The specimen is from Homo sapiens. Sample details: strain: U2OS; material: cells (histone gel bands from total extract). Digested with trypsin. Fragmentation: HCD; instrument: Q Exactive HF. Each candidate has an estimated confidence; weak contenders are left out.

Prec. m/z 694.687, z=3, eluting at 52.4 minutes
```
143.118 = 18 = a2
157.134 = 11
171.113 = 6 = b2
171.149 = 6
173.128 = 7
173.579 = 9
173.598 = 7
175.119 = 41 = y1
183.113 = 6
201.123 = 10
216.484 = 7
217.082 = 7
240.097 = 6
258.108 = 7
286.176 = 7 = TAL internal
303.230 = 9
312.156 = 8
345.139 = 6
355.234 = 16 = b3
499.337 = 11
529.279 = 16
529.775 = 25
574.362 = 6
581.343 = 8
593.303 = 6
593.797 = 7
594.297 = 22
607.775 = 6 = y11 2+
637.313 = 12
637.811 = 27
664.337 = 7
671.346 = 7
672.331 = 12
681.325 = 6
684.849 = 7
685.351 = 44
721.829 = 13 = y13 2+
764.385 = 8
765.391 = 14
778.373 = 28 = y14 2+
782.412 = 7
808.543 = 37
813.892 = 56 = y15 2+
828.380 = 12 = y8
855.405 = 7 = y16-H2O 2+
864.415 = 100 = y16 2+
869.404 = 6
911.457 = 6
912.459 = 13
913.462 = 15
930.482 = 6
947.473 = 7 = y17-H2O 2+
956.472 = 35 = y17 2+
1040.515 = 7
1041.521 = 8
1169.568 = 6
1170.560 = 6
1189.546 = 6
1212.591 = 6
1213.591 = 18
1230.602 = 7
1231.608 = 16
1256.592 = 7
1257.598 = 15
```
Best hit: GLK(prop)TALVERDDFSSGTSSR - probable
Backbone bonds with an ion: 8 of 18
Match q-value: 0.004
Protein match: Glycerol-3-phosphate dehydrogenase, mitochondrial (GPD2, P43304)
Taxon: Homo sapiens
Neutral mass: 2081.039 Da
Stretches of unproven order: G1-L2, V7-E8, R9-D11, F12-S18